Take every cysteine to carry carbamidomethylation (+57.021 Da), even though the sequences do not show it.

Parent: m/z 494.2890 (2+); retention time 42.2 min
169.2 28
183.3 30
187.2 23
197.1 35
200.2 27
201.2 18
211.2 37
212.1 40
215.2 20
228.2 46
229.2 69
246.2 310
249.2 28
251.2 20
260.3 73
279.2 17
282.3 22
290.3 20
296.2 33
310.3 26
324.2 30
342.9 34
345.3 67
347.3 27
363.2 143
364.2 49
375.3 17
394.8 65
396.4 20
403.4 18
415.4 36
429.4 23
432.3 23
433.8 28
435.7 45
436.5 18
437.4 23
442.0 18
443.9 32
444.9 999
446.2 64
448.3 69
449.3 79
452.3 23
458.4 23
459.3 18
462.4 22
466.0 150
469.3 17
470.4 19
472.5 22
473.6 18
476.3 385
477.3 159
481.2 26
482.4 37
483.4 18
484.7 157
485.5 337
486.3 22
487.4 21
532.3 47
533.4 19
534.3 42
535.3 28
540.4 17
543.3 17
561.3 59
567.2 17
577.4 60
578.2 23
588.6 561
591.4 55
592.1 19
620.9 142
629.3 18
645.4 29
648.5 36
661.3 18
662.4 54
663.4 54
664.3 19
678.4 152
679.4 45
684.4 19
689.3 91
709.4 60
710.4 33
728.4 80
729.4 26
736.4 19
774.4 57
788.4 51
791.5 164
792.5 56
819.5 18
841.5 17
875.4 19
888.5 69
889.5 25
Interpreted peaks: 260.3 [y2] | 577.4 [y5] | 678.4 [y6] | 791.5 [y7] | 888.5 [y8] | 444.9 [y8 2+] | 197.1 [b2] | 310.3 [b3] | 728.4 [b7] | 774.4 [y7-NH3] | 169.2 [a2] | 282.3 [a3] | 485.5 [p-H2O 2+] | 578.2 [y5 iso1] | 679.4 [y6 iso1] | 729.4 [b7 iso1] | 792.5 [y7 iso1] | 889.5 [y8 iso1]
Ranking:
  VPITSTELK (98%)
Modified residues: none | Calculated monoisotopic mass: 986.5648 Da | Bonds covered: 5 of 8 | Precursor neutral mass: 986.563 Da | Residues whose order the peaks leave open: S5-E7, L8-K9

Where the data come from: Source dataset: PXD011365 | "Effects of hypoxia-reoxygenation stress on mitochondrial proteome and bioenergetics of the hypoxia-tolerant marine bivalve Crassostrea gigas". Sample from Magallana gigas. The sample: material: gill mitochondria; extract: phosphoprotein-enriched mitochondrial proteins. Proteolysis: trypsin. How were the ions fragmented? By CID. Low-resolution MS/MS; allow 0.5 m/z on fragment masses.